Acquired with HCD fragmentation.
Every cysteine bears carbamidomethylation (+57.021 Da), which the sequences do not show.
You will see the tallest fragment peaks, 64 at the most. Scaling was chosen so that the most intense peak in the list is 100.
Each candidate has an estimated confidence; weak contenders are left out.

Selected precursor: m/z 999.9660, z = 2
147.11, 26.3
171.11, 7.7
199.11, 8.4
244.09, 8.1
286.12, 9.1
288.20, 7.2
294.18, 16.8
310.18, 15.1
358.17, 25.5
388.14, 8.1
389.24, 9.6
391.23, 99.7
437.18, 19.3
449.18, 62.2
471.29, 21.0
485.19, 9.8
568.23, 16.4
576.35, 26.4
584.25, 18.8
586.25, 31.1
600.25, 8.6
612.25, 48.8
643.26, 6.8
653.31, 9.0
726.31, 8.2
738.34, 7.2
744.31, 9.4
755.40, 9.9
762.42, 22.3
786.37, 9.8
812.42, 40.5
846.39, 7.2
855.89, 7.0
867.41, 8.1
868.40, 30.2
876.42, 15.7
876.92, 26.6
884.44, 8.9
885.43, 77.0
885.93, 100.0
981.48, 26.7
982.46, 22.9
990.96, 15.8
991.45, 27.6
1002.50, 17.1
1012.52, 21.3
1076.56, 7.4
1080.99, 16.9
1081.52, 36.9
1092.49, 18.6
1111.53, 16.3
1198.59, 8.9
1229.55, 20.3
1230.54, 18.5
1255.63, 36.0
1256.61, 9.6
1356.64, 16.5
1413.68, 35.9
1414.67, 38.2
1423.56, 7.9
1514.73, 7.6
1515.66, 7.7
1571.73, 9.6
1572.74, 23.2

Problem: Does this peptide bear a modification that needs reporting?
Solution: No, none.

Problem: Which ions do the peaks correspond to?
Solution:
147.11 → y_1
171.11 → int. PT-CO
199.11 → int. PT
244.09 → int. GGE
294.18 → y_2
391.23 → y_3
485.19 → b_6
568.23 → b_7-H2O
576.35 → y_5
586.25 → b_7
643.26 → b_8
726.31 → b_9-H2O
744.31 → b_9
762.42 → y_6
786.37 → y_15++
876.42 → y_17-H2O++
876.92 → y_17-NH3++
885.43 → y_17++
885.93 → y_17++ M+1
990.96 → prec-H2O++
991.45 → prec-NH3++
1012.52 → y_8
1198.59 → y_10
1255.63 → y_11
1356.64 → y_12
1413.68 → y_13
1414.67 → y_13 M+1
1423.56 → b_15
1514.73 → y_14
1571.73 → y_15

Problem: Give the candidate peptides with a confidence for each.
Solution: GGDPTGTGTGGESYWGKPFK (secure, 99%)